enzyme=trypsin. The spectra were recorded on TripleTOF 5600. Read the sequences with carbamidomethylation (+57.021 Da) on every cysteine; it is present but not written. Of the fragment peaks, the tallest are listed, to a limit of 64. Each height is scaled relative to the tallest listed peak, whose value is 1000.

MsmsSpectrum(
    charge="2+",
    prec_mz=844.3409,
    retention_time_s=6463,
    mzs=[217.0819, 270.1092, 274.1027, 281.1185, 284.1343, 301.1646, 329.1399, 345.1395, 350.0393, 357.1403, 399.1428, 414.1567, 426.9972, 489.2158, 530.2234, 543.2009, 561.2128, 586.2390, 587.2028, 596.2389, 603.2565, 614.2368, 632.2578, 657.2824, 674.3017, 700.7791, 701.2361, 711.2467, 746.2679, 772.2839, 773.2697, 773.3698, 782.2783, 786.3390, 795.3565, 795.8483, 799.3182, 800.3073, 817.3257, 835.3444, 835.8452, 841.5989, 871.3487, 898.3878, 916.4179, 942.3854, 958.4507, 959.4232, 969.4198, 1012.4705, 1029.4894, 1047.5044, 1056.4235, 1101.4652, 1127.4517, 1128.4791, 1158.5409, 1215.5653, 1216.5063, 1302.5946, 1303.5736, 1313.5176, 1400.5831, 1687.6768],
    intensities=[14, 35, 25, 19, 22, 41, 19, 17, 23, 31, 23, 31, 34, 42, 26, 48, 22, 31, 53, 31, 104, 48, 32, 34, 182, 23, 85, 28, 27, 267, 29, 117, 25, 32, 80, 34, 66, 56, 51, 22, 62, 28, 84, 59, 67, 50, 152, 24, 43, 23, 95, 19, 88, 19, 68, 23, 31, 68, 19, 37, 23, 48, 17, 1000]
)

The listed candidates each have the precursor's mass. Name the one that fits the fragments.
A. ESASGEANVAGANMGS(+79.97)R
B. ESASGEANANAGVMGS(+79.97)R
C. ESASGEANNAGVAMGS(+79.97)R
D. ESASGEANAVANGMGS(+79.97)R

D

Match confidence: very high
Peak identities: {"b2": 217.0819, "b3-H2O": 270.1092, "internal SGE": 274.1027, "y3-H3PO4": 301.1646, "internal ASGE": 345.1395, "b4-H2O": 357.1403, "y3": 399.1428, "b5-H2O": 414.1567, "y5-H3PO4": 489.2158, "b6-H2O": 543.2009, "b6": 561.2128, "y5": 587.2028, "y6-H3PO4": 603.2565, "b7-H2O": 614.2368, "b7": 632.2578, "y7-H3PO4": 674.3017, "y14^2": 700.7791, "y6": 701.2361, "y7": 772.2839, "y8-H3PO4": 773.3698, "parent-H3PO4^2": 795.3565, "b9-H2O": 799.3182, "b9-NH3": 800.3073, "b9": 817.3257, "parent-H2O^2": 835.3444, "y8": 871.3487, "b10-H2O": 898.3878, "b10": 916.4179, "y9": 942.3854, "y10-H3PO4": 958.4507, "b11-H2O": 969.4198, "y11-H3PO4": 1029.4894, "y10": 1056.4235, "b12": 1101.4652, "y11": 1127.4517, "y12-H3PO4": 1158.5409, "y13-H3PO4": 1215.5653, "y14-H3PO4": 1302.5946, "y13": 1313.5176, "y14": 1400.5831, "parent": 1687.6768}